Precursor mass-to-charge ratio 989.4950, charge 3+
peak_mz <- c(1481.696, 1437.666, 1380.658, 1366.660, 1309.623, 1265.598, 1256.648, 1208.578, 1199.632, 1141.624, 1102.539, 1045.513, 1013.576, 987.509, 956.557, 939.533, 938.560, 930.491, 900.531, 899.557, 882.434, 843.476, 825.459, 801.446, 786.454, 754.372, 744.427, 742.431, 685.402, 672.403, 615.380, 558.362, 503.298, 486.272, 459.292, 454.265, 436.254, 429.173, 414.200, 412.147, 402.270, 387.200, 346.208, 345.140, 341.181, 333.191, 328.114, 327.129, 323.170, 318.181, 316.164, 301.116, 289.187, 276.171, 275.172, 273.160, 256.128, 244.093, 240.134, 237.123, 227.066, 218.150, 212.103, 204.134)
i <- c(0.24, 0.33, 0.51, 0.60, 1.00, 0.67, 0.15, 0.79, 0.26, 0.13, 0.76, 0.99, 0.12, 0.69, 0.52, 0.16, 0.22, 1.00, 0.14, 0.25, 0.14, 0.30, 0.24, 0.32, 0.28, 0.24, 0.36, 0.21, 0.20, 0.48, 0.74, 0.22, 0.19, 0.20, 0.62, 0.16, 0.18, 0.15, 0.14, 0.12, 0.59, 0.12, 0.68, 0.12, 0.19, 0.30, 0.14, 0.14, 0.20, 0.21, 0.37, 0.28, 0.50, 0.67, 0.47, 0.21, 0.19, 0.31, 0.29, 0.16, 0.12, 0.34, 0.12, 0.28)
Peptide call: VAFK[Carbamidomethyl]PAATIGQDQTTATYDGEEGGVLAAK
Conf.: 0.75
Runners-up: [Carbamidomethyl]-VAFKPAATIGQDQTTATYDGEEGGVLAAK [0.15]
Localization is not certain.
Observed mass: 2965.463 Da
Matched peaks (best match): 218.15 y2, 240.13 internal PAA, 244.09 internal QD, 289.19 y3, 301.12 internal GQD, 318.18 b3, 327.13 internal DQT-H2O, 333.19 internal FK[Carbamidomethyl], 341.18 internal PAAT, 345.14 internal DQT, 402.27 y4, 414.20 internal IGQD, 429.17 internal GQDQ, 454.27 internal PAATI, 486.27 b4-NH3, 503.30 b4, 558.36 y6, 615.38 y7, 742.43 b7, 744.43 y8, 825.46 b8-H2O, 843.48 b8, 930.49 y10, 939.53 b9-NH3, 956.56 b9, 1013.58 b10, 1045.51 y11, 1141.62 b11, 1208.58 y12, 1256.65 b12, 1309.62 y13, 1366.66 b27-NH3^2, 1380.66 y14, 1481.70 y15

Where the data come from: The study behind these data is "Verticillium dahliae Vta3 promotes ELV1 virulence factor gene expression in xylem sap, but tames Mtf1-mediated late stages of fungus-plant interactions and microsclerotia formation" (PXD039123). Sampled organism(s): Verticillium dahliae JR2. The sample was digested using trypsin. Which instrument? Q Exactive HF. Note that fragments of known charge are reported as if singly charged.